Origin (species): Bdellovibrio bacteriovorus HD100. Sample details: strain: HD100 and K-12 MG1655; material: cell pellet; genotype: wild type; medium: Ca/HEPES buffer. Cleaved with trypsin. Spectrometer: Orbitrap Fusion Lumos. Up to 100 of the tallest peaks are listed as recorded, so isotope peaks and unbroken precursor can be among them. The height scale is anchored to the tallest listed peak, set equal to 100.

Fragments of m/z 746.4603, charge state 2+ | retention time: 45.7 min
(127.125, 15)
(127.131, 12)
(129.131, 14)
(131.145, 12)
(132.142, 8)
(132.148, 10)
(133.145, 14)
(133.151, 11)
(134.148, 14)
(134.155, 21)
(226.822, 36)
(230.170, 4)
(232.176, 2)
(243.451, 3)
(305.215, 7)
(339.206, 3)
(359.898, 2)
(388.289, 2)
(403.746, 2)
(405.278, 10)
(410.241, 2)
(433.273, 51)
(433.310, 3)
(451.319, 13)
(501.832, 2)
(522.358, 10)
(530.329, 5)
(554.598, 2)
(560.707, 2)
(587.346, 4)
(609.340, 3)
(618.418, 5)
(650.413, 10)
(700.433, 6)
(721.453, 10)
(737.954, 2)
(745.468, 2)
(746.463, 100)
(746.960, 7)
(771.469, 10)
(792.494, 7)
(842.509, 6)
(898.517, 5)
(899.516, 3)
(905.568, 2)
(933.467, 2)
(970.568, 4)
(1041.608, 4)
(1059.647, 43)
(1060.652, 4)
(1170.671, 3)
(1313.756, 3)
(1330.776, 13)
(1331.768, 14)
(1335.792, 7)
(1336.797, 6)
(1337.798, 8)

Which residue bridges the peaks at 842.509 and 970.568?
The residue mass of glutamine (Q) is 128.059, which matches the gap of 128.059.

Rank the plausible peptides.
(+304.21)-QPGLAAQAK(+304.21)
Confidence: high

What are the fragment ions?
746.463: p²⁺
433.273: b1
1059.647: y8
134.155: tag reporter
127.125: tag reporter
129.131: tag reporter
134.148: tag reporter
133.145: tag reporter
451.319: y1
127.131: tag reporter
131.145: tag reporter
133.151: tag reporter
132.148: tag reporter
721.453: y4
405.278: a1
650.413: y3
522.358: y2
771.469: b5
132.142: tag reporter
305.215: whole tag
746.960: p²⁺+i
792.494: y5
842.509: b6
700.433: b4
530.329: b2
970.568: b7
1060.652: y8+i
587.346: b3
1041.608: b8
339.206: internal PGLA
433.310: y1-H2O
905.568: y6
410.241: internal PGLAA
737.954: p-NH3²⁺

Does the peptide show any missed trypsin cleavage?
Count: 0.

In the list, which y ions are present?
y1, y2, y3, y4, y5, y6 and y8.

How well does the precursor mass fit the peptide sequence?
The calculated m/z comes out at 746.4606, for an error of -0.4 ppm.